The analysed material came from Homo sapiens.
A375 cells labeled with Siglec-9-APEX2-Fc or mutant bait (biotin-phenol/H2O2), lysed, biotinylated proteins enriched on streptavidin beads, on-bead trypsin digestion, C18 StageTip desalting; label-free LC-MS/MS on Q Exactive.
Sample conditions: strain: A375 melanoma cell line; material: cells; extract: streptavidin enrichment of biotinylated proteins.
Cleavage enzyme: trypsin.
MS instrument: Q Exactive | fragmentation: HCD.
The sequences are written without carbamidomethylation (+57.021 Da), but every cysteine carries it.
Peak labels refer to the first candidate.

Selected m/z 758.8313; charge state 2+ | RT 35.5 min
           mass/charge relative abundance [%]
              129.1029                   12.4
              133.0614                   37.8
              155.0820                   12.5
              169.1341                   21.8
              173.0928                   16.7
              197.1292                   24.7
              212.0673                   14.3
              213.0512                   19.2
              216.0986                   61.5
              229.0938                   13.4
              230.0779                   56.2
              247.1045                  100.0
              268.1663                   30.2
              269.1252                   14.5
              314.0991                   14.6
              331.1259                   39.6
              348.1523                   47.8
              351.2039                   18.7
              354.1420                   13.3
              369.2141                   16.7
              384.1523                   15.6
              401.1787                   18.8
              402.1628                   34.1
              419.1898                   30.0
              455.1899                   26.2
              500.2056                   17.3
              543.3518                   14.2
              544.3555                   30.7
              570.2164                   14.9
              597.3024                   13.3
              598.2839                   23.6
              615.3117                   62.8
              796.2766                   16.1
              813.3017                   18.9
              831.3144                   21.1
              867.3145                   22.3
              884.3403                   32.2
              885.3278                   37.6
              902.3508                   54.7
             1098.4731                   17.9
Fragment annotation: 133.06 [y1], 247.10 [y2], 348.15 [y3], 419.19 [y4], 615.31 [y6], 831.31 [b8], 902.35 [b9], 1098.47 [b11], 229.09 [y2-H2O], 230.08 [y2-NH3], 331.13 [y3-NH3], 401.18 [y4-H2O], 402.16 [y4-NH3], 597.30 [y6-H2O], 598.28 [y6-NH3], 354.14 [b4-H2O], 455.19 [b5-H2O], 570.22 [b6-H2O], 813.30 [b8-H2O], 884.34 [b9-H2O], 885.33 [b9-NH3], 155.08 [internal AT-H2O], 169.13 [internal PV-CO], 173.09 [internal AT], 197.13 [internal PV], 216.10 [internal NT], 268.17 [internal APV], 369.21 [internal PVAT]
Best candidate: EGANTDQDAPVATNN
Reliability: strong, 90%
Other candidates: -
Modified residues: none; Molecular formula: C59H93N19O28; Error: +2.8 ppm; Matched intensity: 81%; Bonds covered: 6 of 14; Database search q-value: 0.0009; Protein match: Sialic acid-binding Ig-like lectin 9 (SIGLEC9, Q9Y336); Termini: one end was not made by the enzyme